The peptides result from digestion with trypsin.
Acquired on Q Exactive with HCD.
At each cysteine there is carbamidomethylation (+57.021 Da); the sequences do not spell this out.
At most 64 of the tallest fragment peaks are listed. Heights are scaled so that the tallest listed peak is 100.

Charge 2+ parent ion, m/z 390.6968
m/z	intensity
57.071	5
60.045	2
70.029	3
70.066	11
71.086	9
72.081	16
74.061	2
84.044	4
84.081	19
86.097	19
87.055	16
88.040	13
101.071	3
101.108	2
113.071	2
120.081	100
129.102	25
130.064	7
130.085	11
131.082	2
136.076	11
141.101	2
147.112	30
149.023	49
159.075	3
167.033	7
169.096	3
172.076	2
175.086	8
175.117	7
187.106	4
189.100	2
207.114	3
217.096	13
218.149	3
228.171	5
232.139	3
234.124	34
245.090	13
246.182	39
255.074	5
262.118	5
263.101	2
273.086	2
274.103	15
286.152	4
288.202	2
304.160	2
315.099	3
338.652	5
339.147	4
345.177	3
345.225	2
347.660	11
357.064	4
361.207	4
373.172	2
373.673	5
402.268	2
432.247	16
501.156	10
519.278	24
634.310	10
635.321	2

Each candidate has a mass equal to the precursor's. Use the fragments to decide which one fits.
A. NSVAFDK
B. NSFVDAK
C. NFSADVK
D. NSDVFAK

Pick C, NFSADVK. b and y ions matched: 1 for A, 3 for B, 6 for C and 2 for D.

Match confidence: very high, 99%
Fragment matches: immonium S at 60.045; immonium V at 72.081; immonium K-NH3 at 84.081; a1 at 87.055; immonium D at 88.040; immonium K at 101.108; immonium F at 120.081; y1-H2O at 129.102; y1-NH3 at 130.085; int(SA-CO) at 131.082; y1 at 147.112; int(SA) at 159.075; y2-H2O at 228.171; a2 at 234.124; b2-NH3 at 245.090; y2 at 246.182; b2 at 262.118; int(SAD) at 274.103; y3 at 361.207; int(SADV) at 373.172; y4 at 432.247; y5 at 519.278